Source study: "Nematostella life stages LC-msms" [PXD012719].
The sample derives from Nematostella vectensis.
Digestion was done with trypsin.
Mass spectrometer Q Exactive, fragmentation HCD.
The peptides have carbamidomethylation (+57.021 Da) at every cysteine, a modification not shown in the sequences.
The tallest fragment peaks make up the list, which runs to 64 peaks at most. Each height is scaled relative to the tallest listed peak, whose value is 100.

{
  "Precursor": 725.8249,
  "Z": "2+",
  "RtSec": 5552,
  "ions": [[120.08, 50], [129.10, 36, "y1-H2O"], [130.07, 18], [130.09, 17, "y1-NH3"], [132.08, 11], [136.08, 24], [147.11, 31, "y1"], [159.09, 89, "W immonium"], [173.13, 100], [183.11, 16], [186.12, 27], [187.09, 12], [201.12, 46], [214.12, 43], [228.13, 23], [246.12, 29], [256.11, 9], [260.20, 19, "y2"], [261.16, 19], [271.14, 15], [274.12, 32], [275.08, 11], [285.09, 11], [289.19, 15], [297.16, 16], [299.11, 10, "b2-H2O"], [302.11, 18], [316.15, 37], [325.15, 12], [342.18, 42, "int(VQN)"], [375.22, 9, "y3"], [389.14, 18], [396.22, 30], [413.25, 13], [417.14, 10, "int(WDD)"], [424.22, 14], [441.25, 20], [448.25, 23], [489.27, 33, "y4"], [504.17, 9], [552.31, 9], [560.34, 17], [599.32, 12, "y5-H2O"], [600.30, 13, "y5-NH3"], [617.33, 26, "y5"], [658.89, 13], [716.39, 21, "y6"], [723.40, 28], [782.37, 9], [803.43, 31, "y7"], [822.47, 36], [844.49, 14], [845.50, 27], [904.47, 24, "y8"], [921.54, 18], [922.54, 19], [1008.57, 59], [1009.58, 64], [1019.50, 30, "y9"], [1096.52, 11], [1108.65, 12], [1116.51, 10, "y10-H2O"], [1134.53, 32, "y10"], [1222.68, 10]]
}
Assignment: (carb)-SWDDTSVQNDLK (prob. 0.85); anything else (prob. 0.15)
Modifications: carbamylation on the N-terminus | Molecular formula: C60H91N17O25 | Bond coverage: 10 of 11 | Source protein: Endoplasmic reticulum chaperone BIP (NEMVEDRAFT_v1g216823, A7SSL5) | Protein positions: 107-118 | Protein's organism: Nematostella vectensis | Order not shown by the fragments: S1-W2